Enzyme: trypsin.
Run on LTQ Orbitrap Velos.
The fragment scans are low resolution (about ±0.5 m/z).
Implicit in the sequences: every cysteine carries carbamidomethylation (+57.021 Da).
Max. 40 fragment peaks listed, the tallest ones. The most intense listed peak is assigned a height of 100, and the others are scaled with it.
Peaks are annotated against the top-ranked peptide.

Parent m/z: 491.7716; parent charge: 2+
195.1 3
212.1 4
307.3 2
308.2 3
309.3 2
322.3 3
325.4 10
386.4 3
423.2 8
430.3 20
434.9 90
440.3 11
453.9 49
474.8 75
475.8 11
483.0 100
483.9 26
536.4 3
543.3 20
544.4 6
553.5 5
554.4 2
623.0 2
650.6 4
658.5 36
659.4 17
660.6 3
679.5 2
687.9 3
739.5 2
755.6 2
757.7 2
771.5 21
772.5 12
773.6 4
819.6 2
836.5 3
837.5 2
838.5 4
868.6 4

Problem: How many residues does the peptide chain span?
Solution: The peptide has 8 residues.

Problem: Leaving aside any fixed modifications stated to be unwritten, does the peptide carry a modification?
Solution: No, nothing to report.

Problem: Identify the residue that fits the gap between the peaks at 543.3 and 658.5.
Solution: Gap 115.2: aspartate (D), residue mass 115.0.

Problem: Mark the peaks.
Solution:
m/z 430.3: y3
m/z 543.3: y4
m/z 658.5: y5
m/z 771.5: y6
m/z 386.4: y6(2+)
m/z 868.6: y7
m/z 434.9: y7(2+)
m/z 212.1: b2
m/z 325.4: b3
m/z 440.3: b4
m/z 553.5: b5
m/z 650.6: b6
m/z 836.5: b7
m/z 195.1: b2-17
m/z 307.3: b3-18
m/z 308.2: b3-17
m/z 423.2: b4-17
m/z 536.4: b5-17
m/z 819.6: b7-17
m/z 483.0: prec-18(2+)
m/z 544.4: y4 M+1
m/z 554.4: b5 M+1
m/z 659.4: y5 M+1
m/z 772.5: y6 M+1
m/z 837.5: b7 M+1

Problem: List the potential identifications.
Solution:
1. NPLDLPWK | confident, 99%